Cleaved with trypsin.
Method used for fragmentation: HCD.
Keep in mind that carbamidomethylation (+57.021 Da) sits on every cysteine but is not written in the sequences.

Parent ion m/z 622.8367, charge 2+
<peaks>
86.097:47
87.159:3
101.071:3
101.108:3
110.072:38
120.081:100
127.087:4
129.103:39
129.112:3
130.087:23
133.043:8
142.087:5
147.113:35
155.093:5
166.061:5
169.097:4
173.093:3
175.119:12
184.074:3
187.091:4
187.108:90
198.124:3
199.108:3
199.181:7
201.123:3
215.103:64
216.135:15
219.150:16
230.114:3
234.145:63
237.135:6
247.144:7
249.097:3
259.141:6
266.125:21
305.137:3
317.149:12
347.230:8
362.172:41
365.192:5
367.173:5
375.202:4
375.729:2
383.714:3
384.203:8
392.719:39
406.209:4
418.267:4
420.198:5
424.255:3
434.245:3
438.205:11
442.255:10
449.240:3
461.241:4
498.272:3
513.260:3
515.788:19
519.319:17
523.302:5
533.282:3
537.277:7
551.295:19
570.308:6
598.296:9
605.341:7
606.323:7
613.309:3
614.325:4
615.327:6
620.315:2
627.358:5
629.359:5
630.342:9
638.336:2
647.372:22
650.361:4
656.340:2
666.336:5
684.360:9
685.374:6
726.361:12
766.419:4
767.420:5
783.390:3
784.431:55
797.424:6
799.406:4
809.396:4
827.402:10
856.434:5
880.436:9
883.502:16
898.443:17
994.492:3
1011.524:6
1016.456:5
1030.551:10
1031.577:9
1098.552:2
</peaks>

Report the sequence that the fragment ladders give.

The precursor is at m/z 622.8367, its charge is 2+, and its neutral mass is 1243.659 Da.

Reading the y ions from the C-terminus, with water plus a proton (19.018) as the start:
y1 147.113: +128.095 = K
y2 234.145: +87.032 = S
y3 347.230: +113.085 = L/I
y4 418.267: +71.037 = A
y5 519.319: +101.052 = T
y6 647.372: +128.053 = Q
y7 784.431: +137.059 = H
y8 883.502: +99.071 = V
Step from the final y ion to the whole peptide (MH+): 361.16 = a stretch of undetermined residues

From the N-terminus, the b series, with one proton (1.007) as its origin:
b2 215.103: +214.096 = a mass that would fit D + V
b3 362.172: +147.069 = F
b4 461.241: +99.069 = V
b5 598.296: +137.055 = H
b6 726.361: +128.065 = Q
b7 827.402: +101.041 = T
b8 898.443: +71.041 = A
b9 1011.524: +113.081 = L/I
b10 1098.552: +87.028 = S
Delta (MH+ - H2O - last b): 128.10 = K

Putting the steps together: <214.096>FVHQTALSK. This is not a full sequence. L stands for leucine or isoleucine, which have the same mass.

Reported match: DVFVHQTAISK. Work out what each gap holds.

214.096: DV, 214.095 by calculation
The peptide's calculated mass is 1243.656 Da.

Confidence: very strong
Interpreted peaks: immonium L/I at 86.097, immonium Q at 101.071, immonium K at 101.108, immonium H at 110.072, immonium F at 120.081, y1-H2O at 129.103, y1-NH3 at 130.087, y1 at 147.113, TA internal at 173.093, a2 at 187.108, IS internal at 201.123, b2 at 215.103, y2-H2O at 216.135, VF-CO internal at 219.150, QT internal at 230.114, y2 at 234.145, VH internal at 237.135, VF internal at 247.144, HQ internal at 266.125, y3 at 347.230, b3 at 362.172, VHQ internal at 365.192, HQT internal at 367.173, y7-H2O 2+ at 383.714, y7-NH3 2+ at 384.203, y7 2+ at 392.719, y4 at 418.267, y8 2+ at 442.255, b4 at 461.241, y9 2+ at 515.788, y5 at 519.319, a5 at 570.308, b5 at 598.296, p-NH3 2+ at 614.325, y6-H2O at 629.359, y6-NH3 at 630.342, y6 at 647.372, b6 at 726.361, y7-H2O at 766.419, y7 at 784.431, a7 at 799.406, b7-H2O at 809.396, b7 at 827.402, b8-H2O at 880.436, y8 at 883.502, b8 at 898.443, b9-NH3 at 994.492, b9 at 1011.524, b10 at 1098.552